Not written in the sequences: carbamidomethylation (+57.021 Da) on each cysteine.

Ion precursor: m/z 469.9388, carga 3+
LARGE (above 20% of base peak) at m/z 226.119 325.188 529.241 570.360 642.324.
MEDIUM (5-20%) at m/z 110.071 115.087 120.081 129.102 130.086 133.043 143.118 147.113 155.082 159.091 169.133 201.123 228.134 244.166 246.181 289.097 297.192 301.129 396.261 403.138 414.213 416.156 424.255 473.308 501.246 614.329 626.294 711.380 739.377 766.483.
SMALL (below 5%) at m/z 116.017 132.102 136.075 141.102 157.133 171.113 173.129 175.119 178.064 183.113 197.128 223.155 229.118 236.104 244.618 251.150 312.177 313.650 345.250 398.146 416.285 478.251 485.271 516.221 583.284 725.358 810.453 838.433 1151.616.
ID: IDYHIPVPGAVVK
Assignment confidence: confident, 99%
PTMs: none
Formula: C67H106N16O17
Monoisotopic mass: 1406.7922 Da
Mass error: +1.7 ppm
Matched intensity: 75%
Bond coverage: 10 of 12
Protein: beta-N-acetylhexosaminidase (NEMVEDRAFT_v1g201552, A7RSQ4)
Residues: 814-826
Observed mass: 1406.795 Da
Residues whose order the peaks leave open: I1-D2, Y3-H4
Peak labels: 110.071 (Imm-H) | 129.102 (y(1)-H2O) | 130.086 (y(1)-NH3) | 136.075 (Imm-Y) | 143.118 (AV-CO internal) | 147.113 (y(1)) | 155.082 (PG internal) | 169.133 (PV-CO internal) | 171.113 (AV internal) | 173.129 (y(3)++) | 197.128 (PV internal) | 201.123 (a(2)) | 223.155 (HI-CO internal) | 226.119 (PGA internal) | 228.134 (GAV internal) | 229.118 (b(2)) | 246.181 (y(2)) | 251.150 (HI internal) | 301.129 (YH internal) | 325.188 (VPGA internal) | 345.250 (y(3)) | 414.213 (YHI internal) | 416.156 (DYH internal) | 416.285 (y(4)) | 424.255 (PGAVV internal) | 473.308 (y(5)) | 501.246 (a(4)) | 529.241 (b(4)) | 570.360 (y(6)) | 614.329 (a(5)) | 642.324 (b(5)) | 711.380 (a(6)) | 739.377 (b(6)) | 766.483 (y(8))

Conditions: Derived from Nematostella vectensis. The peptides come from proteins digested with trypsin. Tandem mass spectra were obtained on Q Exactive. The peak lists were processed by MaxQuant, which moves fragments of known charge to their 1+ m/z.